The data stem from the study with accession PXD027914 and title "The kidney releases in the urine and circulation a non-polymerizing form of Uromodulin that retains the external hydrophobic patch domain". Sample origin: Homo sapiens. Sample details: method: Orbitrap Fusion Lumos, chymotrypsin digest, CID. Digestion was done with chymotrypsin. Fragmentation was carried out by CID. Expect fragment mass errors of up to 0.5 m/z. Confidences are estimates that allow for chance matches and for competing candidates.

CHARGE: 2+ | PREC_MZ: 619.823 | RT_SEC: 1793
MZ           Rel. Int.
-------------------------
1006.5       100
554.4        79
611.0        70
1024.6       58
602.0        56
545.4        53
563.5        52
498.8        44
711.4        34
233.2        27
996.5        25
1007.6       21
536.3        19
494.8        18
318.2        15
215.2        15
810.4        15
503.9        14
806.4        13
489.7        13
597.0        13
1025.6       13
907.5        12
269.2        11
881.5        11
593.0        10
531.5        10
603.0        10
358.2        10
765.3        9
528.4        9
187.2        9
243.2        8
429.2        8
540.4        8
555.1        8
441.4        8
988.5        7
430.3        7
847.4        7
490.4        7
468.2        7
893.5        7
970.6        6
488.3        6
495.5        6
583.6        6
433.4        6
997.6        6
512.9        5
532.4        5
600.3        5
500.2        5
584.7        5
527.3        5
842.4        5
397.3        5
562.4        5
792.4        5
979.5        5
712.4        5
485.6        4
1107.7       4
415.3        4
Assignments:
| m/z | ion |
|---|---|
| 215.2 | a2 |
| 243.2 | b2 |
| 269.2 | y2 |
| 358.2 | b3 |
| 397.3 | y3 |
| 429.2 | b4 |
| 441.4 | y8++ |
| 468.2 | y4 |
| 498.8 | y9++ |
| 500.2 | a5 |
| 554.4 | b10++ or y10-H2O++ |
| 563.5 | y10++ |
| 611.0 | parent-H2O++ |
| 711.4 | y6 |
| 712.4 | y6 isotope |
| 792.4 | y7-H2O |
| 810.4 | y7 |
| 842.4 | b8 |
| 881.5 | y8 |
| 970.6 | b9 |
| 979.5 | y9-NH3 |
| 996.5 | y9 |
| 997.6 | y9 isotope |
Shortlist:
* LEDAVNEAKHL 99%
Elemental formula: C53H87N15O19 | Share of listed intensity explained: 41% | Bond coverage: 8 of 10 | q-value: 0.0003 | Organism: Homo sapiens | Observed mass: 1237.631 Da | Stretches of unproven order: N6-E7, H10-L11